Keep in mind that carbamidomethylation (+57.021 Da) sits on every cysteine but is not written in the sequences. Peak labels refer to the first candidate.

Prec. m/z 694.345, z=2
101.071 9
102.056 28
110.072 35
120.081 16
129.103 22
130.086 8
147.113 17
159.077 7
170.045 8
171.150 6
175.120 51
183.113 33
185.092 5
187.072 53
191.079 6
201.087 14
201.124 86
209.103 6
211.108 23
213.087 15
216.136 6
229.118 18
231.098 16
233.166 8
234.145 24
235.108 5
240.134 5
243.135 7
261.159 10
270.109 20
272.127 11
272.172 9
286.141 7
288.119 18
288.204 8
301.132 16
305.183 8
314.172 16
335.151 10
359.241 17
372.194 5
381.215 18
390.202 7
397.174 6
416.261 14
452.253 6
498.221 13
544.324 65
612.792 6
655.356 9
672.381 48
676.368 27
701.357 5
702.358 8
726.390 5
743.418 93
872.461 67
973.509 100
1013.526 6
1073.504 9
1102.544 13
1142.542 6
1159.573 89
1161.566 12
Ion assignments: y1 +R (175.12); y2 +L (288.20); y3 +A (359.24); y5 +GQ (544.32); y6 +Q (672.38); y7 +A (743.42); y8 +E (872.46); y9 +T (973.51); y10 +E (1102.54); y11 +G (1159.57); b2 +EV (229.12); b3 +G (286.14); y6-NH3 (655.36); y7-NH3 (726.39); y11-NH3 (1142.54); b2-H2O (211.11); b4-H2O (397.17); b5-H2O (498.22); a1 (102.06); a2 (201.12); internal-GE-CO (159.08); internal-GE (187.07); internal-EA (201.09); internal-ET-H2O (213.09); internal-ET (231.10); internal-GET-H2O (270.11); internal-GET (288.12); Imm-Q (101.07)
Plausible peptides: {"EVGETEAQGQALR": "almost certain"}
Mods: none | Elemental formula: C56H94N18O23 | Theoretical neutral mass: 1386.6739 Da | Intensity explained: 68% | Cleavages seen: 10 of 12 | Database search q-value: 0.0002 | From protein: arginine--tRNA ligase (argS2, A0ABY3YZH7) | Taxon: Streptomyces rimosus | Neutral mass: 1386.675 Da | Order not fixed by the main ion series: E1-V2, G9-Q10

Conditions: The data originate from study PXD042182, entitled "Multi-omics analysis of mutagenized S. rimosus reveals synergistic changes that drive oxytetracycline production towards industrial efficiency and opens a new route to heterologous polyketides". The analysed material came from Streptomyces rimosus subsp. rimosus. Protease for the digest: trypsin. Spectra from Q Exactive HF. Processing: isotope clusters collapsed and converted to charge 1; other peaks left as measured.